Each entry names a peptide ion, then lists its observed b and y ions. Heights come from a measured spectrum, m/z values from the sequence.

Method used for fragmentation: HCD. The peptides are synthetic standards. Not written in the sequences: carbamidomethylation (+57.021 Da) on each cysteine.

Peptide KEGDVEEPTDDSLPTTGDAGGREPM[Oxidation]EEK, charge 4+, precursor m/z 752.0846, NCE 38
147.113	24	y_1
203.103	7	y_3^2+
258.145	32	b_2
265.134	2	b_5^2+
276.155	24	y_2
315.166	4	b_3
325.147	2	y_5^2+
405.198	9	y_3
412.184	12	y_11^3+
430.193	15	b_4
431.191	2	y_12^3+
493.227	3	b_9^2+
529.262	27	b_5
530.907	10	y_15^3+
560.259	24	y_10^2+
646.283	14	y_12^2+
649.286	16	y_5
658.304	37	b_6
696.807	32	y_13^2+
743.336	6	b_22^3+
747.330	28	y_14^2+
778.329	7	y_6
787.347	100	b_7
795.857	93	y_15^2+
884.400	4	b_8
953.428	4	y_18^2+
985.447	14	b_9
991.451	5	y_8
1048.473	8	y_9
1100.474	9	b_10
1119.510	14	y_10
1215.501	5	b_11
1227.549	13	b_24^2+
1291.558	10	y_12
1302.533	13	b_12
1392.606	6	y_13
1415.617	3	b_13

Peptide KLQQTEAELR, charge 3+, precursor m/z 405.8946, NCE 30
175.119	31	y_1
185.626	1	b_3^2+
209.126	1	y_3^2+
242.186	9	b_2
244.645	3	y_4^2+
249.655	2	b_4^2+
288.203	53	y_2
300.179	2	b_5^2+
370.245	17	b_3
417.246	40	y_3
488.283	100	y_4
498.303	9	b_4
521.282	1	b_9^2+
617.325	29	y_5
718.373	6	y_6
728.394	6	b_6
799.431	1	b_7

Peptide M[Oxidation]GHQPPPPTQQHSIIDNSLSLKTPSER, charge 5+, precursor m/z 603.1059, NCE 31
175.119	11	y_1
235.594	10	b_4^2+
244.627	1	y_4^2+
284.121	33	b_5^2+
295.151	1	y_5^2+
332.647	59	b_6^2+
342.123	6	b_3
359.198	4	y_6^2+
381.174	7	b_7^2+
429.700	1	b_8^2+
459.256	9	y_8^2+
470.182	52	b_4
488.246	23	y_4
515.798	5	y_9^2+
567.234	57	b_5
589.294	36	y_5
616.336	14	y_11^2+
661.311	4	b_18^3+
664.287	5	b_6
673.849	5	y_12^2+
685.027	4	y_18^3+
717.389	29	y_6
718.710	13	y_19^3+
730.391	9	y_13^2+
751.061	100	y_20^3+
783.412	75	y_21^3+
786.933	5	y_14^2+
815.763	7	y_22^3+
830.449	22	y_15^2+
830.473	22	y_7
898.979	11	y_16^2+
917.505	26	y_8
963.008	2	y_17^2+
1030.589	2	y_9
1231.664	2	y_11
1346.691	2	y_12

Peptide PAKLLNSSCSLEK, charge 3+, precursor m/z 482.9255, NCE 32
147.113	82	y_1
169.097	24	b_2
205.642	3	b_4^2+
262.184	12	b_5^2+
276.155	41	y_2
297.192	61	b_3
318.655	11	y_5^2+
319.205	10	b_6^2+
362.171	11	y_6^2+
362.721	14	b_7^2+
389.239	19	y_3
405.687	10	y_7^2+
406.237	7	b_8^2+
410.276	30	b_4
476.271	66	y_4
486.253	6	b_9^2+
523.360	38	b_5
529.769	8	b_10^2+
636.302	100	y_5
637.403	9	b_6
639.840	32	y_11^2+
650.832	6	b_12^2+
675.358	70	y_12^2+
723.334	85	y_6
810.366	90	y_7
924.409	32	y_8
1037.493	11	y_9
1058.530	4	b_10
1150.577	11	y_10

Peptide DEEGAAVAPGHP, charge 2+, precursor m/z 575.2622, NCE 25
116.071	3	y_1
245.077	61	b_2
253.130	4	y_2
289.158	1	y_6^2+
310.151	5	y_3
324.677	1	y_7^2+
360.195	1	y_8^2+
374.119	26	b_3
407.204	95	y_4
431.141	17	b_4
453.227	10	y_10^2+
478.241	100	y_5
502.178	29	b_5
517.731	1	b_11^2+
573.215	34	b_6
577.309	54	y_6
648.346	65	y_7
672.284	20	b_7
719.383	14	y_8
743.321	11	b_8
776.405	38	y_9
905.448	14	y_10
1034.454	1	b_11

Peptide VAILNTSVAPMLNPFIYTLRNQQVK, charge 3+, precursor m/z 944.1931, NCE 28
147.113	3	y_1
171.113	13	b_2
284.197	42	b_3
397.281	8	b_4
511.324	6	b_5
612.372	5	b_6
753.925	5	y_12^2+
810.946	6	y_13^2+
867.489	6	y_14^2+
981.535	100	y_16^2+
1017.054	70	y_17^2+
1066.588	30	y_18^2+
1110.104	31	y_19^2+
1149.637	7	y_9
1160.628	26	y_20^2+
1217.649	36	y_21^2+
1274.191	11	y_22^2+
1506.843	12	y_12
1620.886	6	y_13

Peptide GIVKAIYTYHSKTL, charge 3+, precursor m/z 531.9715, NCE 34
132.102	47	y_1
171.113	100	b_2
233.150	47	y_2
270.181	24	b_3
293.171	52	y_5^2+
361.245	24	y_3
374.703	16	y_6^2+
398.276	9	b_4
423.758	3	b_8^2+
425.227	11	y_7^2+
448.277	44	y_4
469.313	50	b_5
505.289	2	b_9^2+
506.759	25	y_8^2+
563.301	12	y_9^2+
573.819	10	b_10^2+
582.397	64	b_6
585.336	76	y_5
598.819	31	y_10^2+
662.867	52	y_11^2+
681.382	17	b_12^2+
712.401	19	y_12^2+
731.906	9	b_13^2+
745.461	30	b_7
748.399	28	y_6
846.508	16	b_8
849.446	35	y_7
1009.572	8	b_9
1012.510	47	y_8
1125.594	13	y_9
1196.631	21	y_10

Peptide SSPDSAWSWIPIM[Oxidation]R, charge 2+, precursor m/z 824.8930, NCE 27
175.071	3	b_2
175.119	8	y_1
322.154	1	y_2
387.151	4	b_4
474.183	4	b_5
532.291	89	y_4
545.220	13	b_6
645.375	15	y_5
731.299	10	b_7
737.861	100	y_12^2+
781.377	5	y_13^2+
818.332	7	b_8
831.455	22	y_6
918.487	56	y_7
1004.411	5	b_9
1104.566	61	y_8
1117.495	7	b_10
1175.603	15	y_9
1262.635	9	y_10
1377.662	3	y_11
1474.715	3	y_12

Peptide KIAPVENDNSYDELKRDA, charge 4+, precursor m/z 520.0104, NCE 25
242.186	6	b_2
255.176	2	b_5^2+
301.685	4	y_5^2+
313.223	39	b_3
319.697	7	b_6^2+
361.183	6	y_3
366.206	2	y_6^2+
404.195	3	y_10^3+
410.276	73	b_4
423.719	6	y_7^2+
434.232	5	b_8^2+
480.551	15	y_12^3+
491.254	3	b_9^2+
505.251	28	y_8^2+
509.345	75	b_5
523.566	5	y_13^3+
548.767	47	y_9^2+
588.939	9	y_15^3+
605.789	56	y_10^2+
612.618	3	y_16^3+
638.387	24	b_6
663.302	53	y_11^2+
720.323	100	y_12^2+
731.405	6	y_6
752.430	3	b_7
784.845	27	y_13^2+

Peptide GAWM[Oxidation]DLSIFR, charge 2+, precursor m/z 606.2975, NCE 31
129.066	4	b_2
175.119	20	y_1
315.145	23	b_3
322.187	26	y_2
435.271	16	y_3
449.229	2	y_7^2+
462.181	8	b_4
522.303	53	y_4
542.268	25	y_8^2+
577.208	4	b_5
635.388	40	y_5
690.292	2	b_6
750.414	100	y_6
897.450	71	y_7
1083.529	6	y_8

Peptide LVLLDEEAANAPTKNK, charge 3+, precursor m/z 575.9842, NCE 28
147.113	2	y_1
213.160	35	b_2
261.156	3	y_2
294.179	1	y_5^2+
326.244	8	b_3
386.719	1	y_7^2+
389.251	1	y_3
422.238	1	y_8^2+
439.328	1	b_4
457.756	1	y_9^2+
490.298	1	y_4
522.278	2	y_10^2+
586.799	7	y_11^2+
587.351	6	y_5
644.312	29	y_12^2+
658.388	4	y_6
700.854	33	y_13^2+
757.396	100	y_14^2+
772.431	4	y_7
806.931	10	y_15^2+
812.440	1	b_7
843.468	4	y_8
914.505	3	y_9
1043.548	1	y_10
1172.591	1	y_11
1287.618	2	y_12

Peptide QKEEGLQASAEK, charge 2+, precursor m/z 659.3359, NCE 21
147.113	12	y_1
257.161	7	b_2
276.155	6	y_2
386.203	21	b_3
595.307	28	y_11^2+
633.320	13	y_6
803.426	41	y_8
932.468	44	y_9
1061.511	100	y_10